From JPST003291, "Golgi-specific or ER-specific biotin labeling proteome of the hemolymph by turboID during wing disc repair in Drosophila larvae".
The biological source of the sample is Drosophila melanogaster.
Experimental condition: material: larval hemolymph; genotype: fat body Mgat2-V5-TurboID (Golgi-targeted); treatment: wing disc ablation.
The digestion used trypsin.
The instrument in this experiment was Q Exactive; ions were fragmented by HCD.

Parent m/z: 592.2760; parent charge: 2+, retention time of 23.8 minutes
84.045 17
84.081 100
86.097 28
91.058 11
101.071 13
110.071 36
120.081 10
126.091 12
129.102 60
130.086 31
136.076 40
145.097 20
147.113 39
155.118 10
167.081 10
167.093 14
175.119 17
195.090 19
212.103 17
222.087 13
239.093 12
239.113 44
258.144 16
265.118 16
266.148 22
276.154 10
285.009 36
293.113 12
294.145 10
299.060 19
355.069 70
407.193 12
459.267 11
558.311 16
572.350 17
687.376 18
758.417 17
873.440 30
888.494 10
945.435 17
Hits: {"THFDLYMEK": "99%"}
Formula: C54H78N12O16S
Matched intensity: 49%
Cleavages seen: 4 of 8
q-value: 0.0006
Protein: Larval serum protein 1 alpha chain (Lsp1alpha, P11995)
Protein's organism: Drosophila melanogaster
Specificity: one end was not made by the enzyme
Fragment ions:
84.081  immonium K-NH3
129.102  y1-H2O
239.113  b2
136.076  immonium Y
147.113  y1
110.071  immonium H
130.086  y1-NH3
86.097  immonium L/I
945.435  y7
84.045  immonium E-H2O
258.144  y2-H2O
407.193  y3
276.154  y2
120.081  immonium F